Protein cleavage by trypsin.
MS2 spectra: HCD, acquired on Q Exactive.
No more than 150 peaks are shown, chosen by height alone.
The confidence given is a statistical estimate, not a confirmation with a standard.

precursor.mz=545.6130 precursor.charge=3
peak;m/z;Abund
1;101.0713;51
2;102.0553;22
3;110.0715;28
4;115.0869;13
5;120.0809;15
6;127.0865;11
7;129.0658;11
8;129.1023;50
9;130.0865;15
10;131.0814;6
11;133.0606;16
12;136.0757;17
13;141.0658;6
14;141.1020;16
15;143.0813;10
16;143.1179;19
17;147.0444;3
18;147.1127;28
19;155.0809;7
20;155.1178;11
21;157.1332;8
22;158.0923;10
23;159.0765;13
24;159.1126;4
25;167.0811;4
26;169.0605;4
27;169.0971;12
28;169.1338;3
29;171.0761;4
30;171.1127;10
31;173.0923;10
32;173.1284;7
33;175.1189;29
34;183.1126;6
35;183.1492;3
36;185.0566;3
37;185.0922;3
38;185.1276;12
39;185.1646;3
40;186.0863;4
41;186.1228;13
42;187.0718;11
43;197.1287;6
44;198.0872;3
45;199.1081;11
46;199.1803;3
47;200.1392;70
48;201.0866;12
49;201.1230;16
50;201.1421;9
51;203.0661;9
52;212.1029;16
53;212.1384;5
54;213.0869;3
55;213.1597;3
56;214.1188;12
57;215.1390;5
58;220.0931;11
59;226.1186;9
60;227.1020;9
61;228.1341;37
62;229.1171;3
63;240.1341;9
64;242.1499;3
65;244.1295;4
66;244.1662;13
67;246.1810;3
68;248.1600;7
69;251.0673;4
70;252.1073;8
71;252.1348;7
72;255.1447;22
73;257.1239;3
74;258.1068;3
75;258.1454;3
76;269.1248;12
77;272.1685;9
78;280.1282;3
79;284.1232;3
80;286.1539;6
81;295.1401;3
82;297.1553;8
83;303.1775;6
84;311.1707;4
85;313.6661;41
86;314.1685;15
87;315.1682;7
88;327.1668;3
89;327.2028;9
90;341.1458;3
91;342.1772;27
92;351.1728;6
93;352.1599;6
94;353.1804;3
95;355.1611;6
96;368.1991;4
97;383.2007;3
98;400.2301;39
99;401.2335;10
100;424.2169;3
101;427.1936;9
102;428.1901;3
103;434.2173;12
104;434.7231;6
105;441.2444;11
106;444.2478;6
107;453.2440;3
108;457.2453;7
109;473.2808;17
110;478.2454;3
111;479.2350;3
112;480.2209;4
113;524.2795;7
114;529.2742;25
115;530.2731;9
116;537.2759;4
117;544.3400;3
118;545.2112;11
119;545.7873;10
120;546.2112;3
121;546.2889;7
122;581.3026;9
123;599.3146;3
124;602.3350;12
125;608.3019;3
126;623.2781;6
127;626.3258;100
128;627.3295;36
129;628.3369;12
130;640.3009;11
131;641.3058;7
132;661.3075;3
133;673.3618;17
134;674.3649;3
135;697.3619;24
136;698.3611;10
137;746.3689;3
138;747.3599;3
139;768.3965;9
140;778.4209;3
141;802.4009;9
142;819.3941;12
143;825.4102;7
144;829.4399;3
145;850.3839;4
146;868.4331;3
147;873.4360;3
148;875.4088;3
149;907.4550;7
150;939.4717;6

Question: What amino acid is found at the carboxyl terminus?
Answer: Arginine, i.e. R.

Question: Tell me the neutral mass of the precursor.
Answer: 1633.817 Da, the result of (m/z minus 1.00728) times 3.

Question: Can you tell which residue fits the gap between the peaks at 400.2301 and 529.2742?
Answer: Between the peaks lies a gap of 129.0441, matching glutamate (E), for which the residue mass is 129.0426.

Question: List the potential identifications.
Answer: [Carbamidomethyl]-AVNVTGPNGAAPEGAPR, strong, 85%

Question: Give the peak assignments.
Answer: [(101.07, "a1"), (102.06, "immonium E"), (115.09, "internal AA-CO"), (127.09, "internal GP-CO"), (129.07, "b1"), (131.08, "internal TG-CO"), (141.07, "internal TG-H2O"), (141.10, "internal AP-CO"), (143.08, "internal AA"), (155.08, "internal GP"), (158.09, "y1-NH3"), (159.08, "internal TG"), (169.06, "internal EG-H2O"), (169.10, "internal AP"), (173.13, "internal VT-CO"), (175.12, "y1"), (183.11, "internal VT-H2O"), (186.12, "internal VN-CO"), (187.07, "internal EG"), (199.11, "internal PE-CO"), (200.14, "a2"), (201.12, "internal VT"), (201.14, "a2 iso1"), (212.10, "internal PN"), (214.12, "internal VN"), (226.12, "internal GAP"), (227.10, "internal PE"), (228.13, "b2"), (240.13, "internal AAP"), (255.14, "y2-NH3"), (258.11, "internal EGA"), (258.15, "internal VTG"), (269.12, "internal GPN"), (272.17, "y2"), (284.12, "internal PEG"), (297.16, "internal GAAP"), (313.67, "y6(2+)"), (314.17, "y6(2+) iso1"), (315.17, "internal NVT"), (342.18, "b3"), (355.16, "internal APEG"), (383.20, "y4-NH3"), (400.23, "y4"), (401.23, "y4 iso1"), (424.22, "b4-NH3"), (441.24, "b4"), (524.28, "b5-H2O"), (529.27, "y5"), (530.27, "y5 iso1"), (581.30, "b6-H2O"), (599.31, "b6"), (626.33, "y6"), (627.33, "y6 iso1"), (628.34, "y6 iso2"), (697.36, "y7"), (698.36, "y7 iso1"), (768.40, "y8"), (939.47, "y10")]

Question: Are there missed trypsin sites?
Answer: None were missed.